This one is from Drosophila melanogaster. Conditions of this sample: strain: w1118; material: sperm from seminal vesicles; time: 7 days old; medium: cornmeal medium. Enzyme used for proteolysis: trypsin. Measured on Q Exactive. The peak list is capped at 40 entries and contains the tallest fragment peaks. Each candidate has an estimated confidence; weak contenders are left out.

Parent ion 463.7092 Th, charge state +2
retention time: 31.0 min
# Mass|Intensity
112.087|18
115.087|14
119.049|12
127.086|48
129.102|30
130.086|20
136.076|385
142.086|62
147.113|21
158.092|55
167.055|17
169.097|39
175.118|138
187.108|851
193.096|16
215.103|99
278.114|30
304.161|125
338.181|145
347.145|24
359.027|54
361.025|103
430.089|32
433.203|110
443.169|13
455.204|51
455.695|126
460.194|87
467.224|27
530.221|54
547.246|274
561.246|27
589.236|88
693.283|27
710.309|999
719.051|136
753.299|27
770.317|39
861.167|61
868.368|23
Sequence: RGMDEYR (very strong, 98%)
PTMs: none
Calculated monoisotopic mass: 925.4076 Da
Mass error: -4.0 ppm
Explained intensity: 23%
Bonds covered: 4 of 6
Precursor neutral mass: 925.404 Da
Annotation:
- immonium R-17, 112.087
- immonium Y, 136.076
- y1-17, 158.092
- y1, 175.118
- y2, 338.181
- b4-17, 443.169
- b4, 460.194
- y3, 467.224
- a5, 561.246
- b5, 589.236
- y6, 770.317